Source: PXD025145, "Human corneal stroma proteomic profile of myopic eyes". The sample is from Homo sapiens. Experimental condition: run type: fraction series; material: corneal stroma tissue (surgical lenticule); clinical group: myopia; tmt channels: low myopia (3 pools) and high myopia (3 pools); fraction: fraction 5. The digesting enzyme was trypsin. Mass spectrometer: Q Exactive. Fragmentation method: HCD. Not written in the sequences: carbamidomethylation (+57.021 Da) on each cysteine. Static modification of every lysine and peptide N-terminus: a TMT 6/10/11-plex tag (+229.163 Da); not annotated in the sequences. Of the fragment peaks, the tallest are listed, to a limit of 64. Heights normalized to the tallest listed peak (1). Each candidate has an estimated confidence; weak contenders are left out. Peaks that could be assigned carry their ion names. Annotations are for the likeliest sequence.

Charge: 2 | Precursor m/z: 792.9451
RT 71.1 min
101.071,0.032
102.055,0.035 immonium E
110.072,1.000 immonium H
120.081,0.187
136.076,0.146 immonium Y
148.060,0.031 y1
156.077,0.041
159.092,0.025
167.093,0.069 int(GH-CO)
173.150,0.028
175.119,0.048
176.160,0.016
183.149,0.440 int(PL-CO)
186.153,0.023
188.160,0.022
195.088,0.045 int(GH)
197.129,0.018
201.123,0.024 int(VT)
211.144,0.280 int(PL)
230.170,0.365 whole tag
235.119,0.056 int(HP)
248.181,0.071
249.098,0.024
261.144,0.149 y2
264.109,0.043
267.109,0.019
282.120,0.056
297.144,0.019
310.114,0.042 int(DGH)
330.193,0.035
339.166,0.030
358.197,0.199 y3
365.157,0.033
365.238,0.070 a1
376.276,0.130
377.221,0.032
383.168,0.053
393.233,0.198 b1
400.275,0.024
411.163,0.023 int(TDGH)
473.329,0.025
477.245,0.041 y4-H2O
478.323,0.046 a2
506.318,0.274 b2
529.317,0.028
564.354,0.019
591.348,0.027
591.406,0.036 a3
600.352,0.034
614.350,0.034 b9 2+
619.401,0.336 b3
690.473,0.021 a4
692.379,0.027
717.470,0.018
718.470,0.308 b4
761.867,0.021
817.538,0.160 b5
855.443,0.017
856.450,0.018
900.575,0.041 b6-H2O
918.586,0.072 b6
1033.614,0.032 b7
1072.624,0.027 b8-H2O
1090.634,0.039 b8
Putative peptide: YLIVVTDGHPLE (firm)
Chemical formula: C71[13C]4H118N15[15N]O21; Precursor error: -0.3 ppm; Explained intensity: 79%; Bonds covered: 11 of 11; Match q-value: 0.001; Source protein: Collagen alpha-1(VI) chain (COL6A1, P12109)